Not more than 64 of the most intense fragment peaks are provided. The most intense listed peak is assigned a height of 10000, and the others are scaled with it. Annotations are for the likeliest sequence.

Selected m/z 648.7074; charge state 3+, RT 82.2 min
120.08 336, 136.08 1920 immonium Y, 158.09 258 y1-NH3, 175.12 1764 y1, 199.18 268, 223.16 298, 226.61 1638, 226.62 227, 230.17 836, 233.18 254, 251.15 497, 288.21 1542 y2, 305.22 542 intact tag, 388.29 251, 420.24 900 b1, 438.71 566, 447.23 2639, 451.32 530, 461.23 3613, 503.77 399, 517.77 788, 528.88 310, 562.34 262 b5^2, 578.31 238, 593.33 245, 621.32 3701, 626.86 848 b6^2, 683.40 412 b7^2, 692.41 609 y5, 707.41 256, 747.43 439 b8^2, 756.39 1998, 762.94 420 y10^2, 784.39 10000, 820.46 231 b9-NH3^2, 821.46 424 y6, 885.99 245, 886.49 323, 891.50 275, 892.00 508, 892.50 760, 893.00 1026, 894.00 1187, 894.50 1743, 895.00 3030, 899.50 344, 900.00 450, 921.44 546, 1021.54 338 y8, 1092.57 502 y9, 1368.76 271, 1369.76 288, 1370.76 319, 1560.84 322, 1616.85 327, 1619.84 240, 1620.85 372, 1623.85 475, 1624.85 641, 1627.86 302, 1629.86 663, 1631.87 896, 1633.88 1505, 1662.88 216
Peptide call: (tmtpro)-DK(tmtpro)AAEELQYLR
Estimated probability: 90%
Calculated mass: 1943.0973 Da; Intensity explained: 19%; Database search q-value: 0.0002; Source protein: Sorting nexin-13 (Snx13, Q6PHS6); Residues: 308-318; Organism: Mus musculus; Observed mass: 1943.100 Da; Order not fixed by the main ion series: A4-E5

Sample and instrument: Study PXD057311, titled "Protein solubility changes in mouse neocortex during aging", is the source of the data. The sample originates from Mus musculus. The sample: run type: fraction series; material: neocortex; fraction: basic pH fraction 64. Digestion of the proteins employed trypsin. Instrument = Orbitrap Exploris 480; fragmentation = HCD.